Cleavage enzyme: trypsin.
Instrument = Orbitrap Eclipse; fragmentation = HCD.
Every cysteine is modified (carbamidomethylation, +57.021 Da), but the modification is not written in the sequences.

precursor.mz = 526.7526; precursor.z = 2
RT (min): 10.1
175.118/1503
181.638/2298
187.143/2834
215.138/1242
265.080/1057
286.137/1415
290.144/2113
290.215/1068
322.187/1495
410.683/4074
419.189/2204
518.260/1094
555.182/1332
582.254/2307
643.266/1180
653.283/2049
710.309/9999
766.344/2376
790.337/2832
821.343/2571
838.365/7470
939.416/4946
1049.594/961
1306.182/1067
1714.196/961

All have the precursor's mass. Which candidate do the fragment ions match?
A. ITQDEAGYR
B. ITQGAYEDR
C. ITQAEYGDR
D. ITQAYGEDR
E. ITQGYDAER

Select B (ITQGAYEDR). b and y ion matches: 5 for A, 9 for B, 6 for C, 7 for D and 6 for E.

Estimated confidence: 99%
Identified fragments:
y1+	175.118
a2+	187.143
b2+	215.138
y2+	290.144
y7-H2O++	410.683
y3+	419.189
y4+	582.254
y5+	653.283
y6+	710.309
y7-NH3+	821.343
y7+	838.365
y8+	939.416